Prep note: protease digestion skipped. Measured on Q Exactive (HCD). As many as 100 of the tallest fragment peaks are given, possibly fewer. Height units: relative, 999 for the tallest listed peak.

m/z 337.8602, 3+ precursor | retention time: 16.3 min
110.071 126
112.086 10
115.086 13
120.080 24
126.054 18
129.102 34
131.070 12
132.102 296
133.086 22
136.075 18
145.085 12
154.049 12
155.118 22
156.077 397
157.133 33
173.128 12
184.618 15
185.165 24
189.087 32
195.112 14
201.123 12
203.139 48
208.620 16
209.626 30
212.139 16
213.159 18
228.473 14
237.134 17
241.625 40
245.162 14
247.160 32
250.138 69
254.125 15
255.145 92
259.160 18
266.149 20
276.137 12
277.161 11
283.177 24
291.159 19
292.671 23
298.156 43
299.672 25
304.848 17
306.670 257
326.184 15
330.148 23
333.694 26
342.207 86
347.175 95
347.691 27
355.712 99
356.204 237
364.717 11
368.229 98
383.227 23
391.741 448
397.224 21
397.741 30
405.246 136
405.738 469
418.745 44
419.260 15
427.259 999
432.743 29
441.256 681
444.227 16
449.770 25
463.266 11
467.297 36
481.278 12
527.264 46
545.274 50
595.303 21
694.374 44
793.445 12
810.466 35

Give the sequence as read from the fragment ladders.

Since the precursor at m/z 337.8602 has charge 3+, its neutral mass is 1010.559 Da.

From a start of water plus a proton (19.018), the y ions read from the C-terminal end:
y1 156.077: +137.059 = H
y2 255.145: +99.068 = V
y3 368.229: +113.084 = L/I
y4 467.297: +99.068 = V
End of the y ladder to MH+: 544.27 = a gap (residues unknown)

In the b series, reading runs from the N-terminus and begins at a proton (1.007):
b2 276.137: +275.130 = tentatively F + Q, or K + M(+15.99), order unknown
b3 347.175: +71.038 = A
b4 444.227: +97.052 = P
b5 545.274: +101.047 = T

These steps get as far as [275.130 Da]APTVLVH, leaving the gaps open. L = Leu or Ile.

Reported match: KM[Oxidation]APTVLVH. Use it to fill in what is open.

The gap of 275.130 is KM[Oxidation], calculated 275.130.
The whole peptide comes to 1010.558 Da, against 1010.559 measured.

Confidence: secure, 99%
Peak annotations:
y1: 156.077
Imm-H: 110.071
y3: 368.229
b3: 347.175
y2: 255.145
b5: 545.274
b5-H2O: 527.264
y4: 467.297
b3-CH4SO: 283.177
b3-NH3: 330.148
y2-H2O: 237.134
b2-CH4SO: 212.139
b4: 444.227
y3++: 184.618
b2: 276.137
b5-CH4SO: 481.278